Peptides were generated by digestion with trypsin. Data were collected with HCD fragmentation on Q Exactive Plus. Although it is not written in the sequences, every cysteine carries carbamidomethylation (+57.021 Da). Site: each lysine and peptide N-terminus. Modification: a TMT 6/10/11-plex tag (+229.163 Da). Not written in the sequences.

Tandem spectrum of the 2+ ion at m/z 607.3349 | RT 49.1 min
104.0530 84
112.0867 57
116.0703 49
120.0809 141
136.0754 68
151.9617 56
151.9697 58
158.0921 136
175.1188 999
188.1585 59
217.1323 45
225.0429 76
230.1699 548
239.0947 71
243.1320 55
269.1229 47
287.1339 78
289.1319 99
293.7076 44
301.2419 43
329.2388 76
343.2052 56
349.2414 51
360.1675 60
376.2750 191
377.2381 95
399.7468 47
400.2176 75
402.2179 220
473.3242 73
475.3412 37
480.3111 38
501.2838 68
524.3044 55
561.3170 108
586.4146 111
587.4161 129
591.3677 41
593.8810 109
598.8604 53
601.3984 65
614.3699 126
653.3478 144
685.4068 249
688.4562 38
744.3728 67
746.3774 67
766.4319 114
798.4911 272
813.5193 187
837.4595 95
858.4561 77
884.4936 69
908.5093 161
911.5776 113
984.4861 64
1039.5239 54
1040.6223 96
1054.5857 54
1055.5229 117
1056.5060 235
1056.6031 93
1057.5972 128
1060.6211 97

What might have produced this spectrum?
FFELAAMR, 0.99

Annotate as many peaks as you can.
175.12,y1
561.32,y5
377.24,b1
524.30,b2
653.35,b3
766.43,b4
908.51,b6
158.09,y1-NH3
289.13,y2-NH3
360.17,y3-NH3
349.24,a1
104.05,M immonium
112.09,R-NH3 immonium
120.08,F immonium
230.17,tag ion
Likely co-fragmented peptide: GDVLALLER (2+, m/z 607.87): b2 402.22, b3 501.28, b4 614.37, b5 685.41, b6 798.49, y7 813.52, b7 911.58, b8 1040.62